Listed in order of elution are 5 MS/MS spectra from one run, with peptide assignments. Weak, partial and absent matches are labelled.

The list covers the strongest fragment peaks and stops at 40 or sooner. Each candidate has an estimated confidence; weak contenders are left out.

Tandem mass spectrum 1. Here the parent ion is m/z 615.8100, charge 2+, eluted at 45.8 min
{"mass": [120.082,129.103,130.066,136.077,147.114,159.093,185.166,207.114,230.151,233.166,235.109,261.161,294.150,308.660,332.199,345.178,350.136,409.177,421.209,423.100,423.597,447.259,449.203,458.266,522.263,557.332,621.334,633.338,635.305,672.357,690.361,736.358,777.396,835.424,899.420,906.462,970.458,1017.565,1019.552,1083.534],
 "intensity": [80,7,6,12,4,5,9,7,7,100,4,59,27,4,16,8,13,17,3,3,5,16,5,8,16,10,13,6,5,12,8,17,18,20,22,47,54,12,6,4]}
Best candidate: FLAYDVLDM[Oxidation]K, high
Modifications: oxidation on M9
Molecular formula: C57H87N11O17S
Organism: Homo sapiens
Measured neutral mass: 1229.605 Da
Fragment ions:
ion	m/z
a2	233.166
imm. F	120.082
b2	261.161
y8	970.458
y8-CH4SO	906.462
y2	294.150
y7	899.420
y7-CH4SO	835.424
y6	736.358
y3	409.177
b3	332.199
y4	522.263
internal AYD	350.136
y5	621.334
y6-CH4SO	672.357
imm. Y	136.077
y5-CH4SO	557.332
y3-CH4SO	345.178
y4-CH4SO	458.266
internal AY-CO	207.114
y1-H2O	129.103
y2-CH4SO	230.151
y9-CH4SO	1019.552
internal AYDV	449.203
y1	147.114
internal AY	235.109

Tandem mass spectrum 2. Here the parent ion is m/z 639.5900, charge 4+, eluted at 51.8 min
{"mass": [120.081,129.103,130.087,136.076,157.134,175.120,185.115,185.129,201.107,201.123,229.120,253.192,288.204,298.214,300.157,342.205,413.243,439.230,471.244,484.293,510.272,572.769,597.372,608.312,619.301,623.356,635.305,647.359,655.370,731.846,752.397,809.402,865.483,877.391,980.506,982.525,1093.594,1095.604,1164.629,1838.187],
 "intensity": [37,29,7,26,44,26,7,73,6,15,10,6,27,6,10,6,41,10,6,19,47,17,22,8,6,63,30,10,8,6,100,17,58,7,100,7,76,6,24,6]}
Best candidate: REYQDLLN[Deamidated]VKMALDIEIATYR, low / REYQ[Deamidated]DLLNVKMALDIEIATYR, very low / REYQDLLNVKMALDIEIATYR as its M+1 isotope, very low
Organism: Homo sapiens
Measured neutral mass: 2554.331 Da
Fragment ions, taking the likeliest candidate:
ion	m/z
y8	980.506
y6	752.397
y9	1093.594
internal AL	185.129
y5	623.356
y7	865.483
y4	510.272
internal AL-CO	157.134
internal ALDI	413.243
imm. Y	136.076
y1	175.120
y10	1164.629
internal DL-CO	201.123
internal DL	229.120
y3	439.230
internal ALD	300.157
internal LDIE	471.244
internal DLL	342.205

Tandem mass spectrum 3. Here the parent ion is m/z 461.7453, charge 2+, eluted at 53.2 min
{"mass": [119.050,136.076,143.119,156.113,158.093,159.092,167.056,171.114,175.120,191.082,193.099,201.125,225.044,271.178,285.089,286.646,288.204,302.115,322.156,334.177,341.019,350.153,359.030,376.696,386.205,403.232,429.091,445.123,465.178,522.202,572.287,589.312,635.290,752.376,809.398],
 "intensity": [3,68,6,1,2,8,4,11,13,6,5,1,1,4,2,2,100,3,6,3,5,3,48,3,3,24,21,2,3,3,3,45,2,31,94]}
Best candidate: LGYWN[Deamidated]IR, high
Modifications: deamidation on N5
Molecular formula: C44H63N11O11
Organism: Homo sapiens
Measured neutral mass: 921.476 Da
Fragment ions:
ion	m/z
y2	288.204
y6	809.398
imm. Y	136.076
y4	589.312
y5	752.376
y3	403.232
y1	175.120
b2	171.114
imm. W	159.092
a2	143.119
internal YW-CO	322.156
y2-NH3	271.178
internal WN[Deamidated]	302.115
y4-NH3	572.287
y5²⁺	376.696
internal YW	350.153
internal YWN[Deamidated]	465.178
b3	334.177
y3-NH3	386.205
internal GYWN[Deamidated]	522.202
y4-NH3²⁺	286.646
y1-NH3	158.093
b5	635.290

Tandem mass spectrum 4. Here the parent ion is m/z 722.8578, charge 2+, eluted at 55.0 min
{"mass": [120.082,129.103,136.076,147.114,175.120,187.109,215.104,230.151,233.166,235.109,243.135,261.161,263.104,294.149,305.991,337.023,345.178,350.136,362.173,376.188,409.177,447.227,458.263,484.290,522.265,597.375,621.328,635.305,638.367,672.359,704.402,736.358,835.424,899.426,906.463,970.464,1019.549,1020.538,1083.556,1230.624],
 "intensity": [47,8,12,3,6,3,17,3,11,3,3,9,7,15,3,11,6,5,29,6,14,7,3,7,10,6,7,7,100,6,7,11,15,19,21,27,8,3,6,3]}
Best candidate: VDFLAYDVLDM[Oxidation]K, high
Modifications: oxidation on M11
Molecular formula: C66H101N13O21S
Organism: Homo sapiens
Measured neutral mass: 1443.701 Da
Fragment ions:
ion	m/z
imm. F	120.082
b3	362.173
y8	970.464
y8-CH4SO	906.463
y7	899.426
b2	215.104
y2	294.149
y7-CH4SO	835.424
y3	409.177
imm. Y	136.076
internal FL-CO	233.166
y6	736.358
y4	522.265
internal FL	261.161
y1-H2O	129.103
y9-CH4SO	1019.549
internal DF	263.104
y5	621.328
internal DFLA	447.227
y6-CH4SO	672.359
y3-CH4SO	345.178
internal DFL	376.188
y9	1083.556
internal AYD	350.136
y2-CH4SO	230.151
a2	187.109
y4-CH4SO	458.263
internal AY	235.109
y10	1230.624
y1	147.114

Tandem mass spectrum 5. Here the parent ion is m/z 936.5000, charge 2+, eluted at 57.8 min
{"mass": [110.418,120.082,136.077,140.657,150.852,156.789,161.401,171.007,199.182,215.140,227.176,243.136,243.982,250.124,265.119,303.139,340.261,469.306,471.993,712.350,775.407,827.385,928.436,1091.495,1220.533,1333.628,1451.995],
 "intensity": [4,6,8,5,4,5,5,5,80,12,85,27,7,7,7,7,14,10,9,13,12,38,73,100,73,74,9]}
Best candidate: [Carbamyl]-IRLLLEYTDSSYVEK, fairly high
Modifications: carbamylation on the N-terminus
Molecular formula: C84H134N20O28
Organism: Homo sapiens
Measured neutral mass: 1870.985 Da
Fragment ions:
ion	m/z
y9	1091.495
internal LL	227.176
internal LL-CO	199.182
y11	1333.628
y10	1220.533
y8	928.436
y7	827.385
internal LE	243.136
internal LLL	340.261
y6	712.350
internal LE-CO	215.140
internal LLLE	469.306
imm. Y	136.077
internal YT	265.119

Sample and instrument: The sample is from Homo sapiens. Fragmentation = HCD.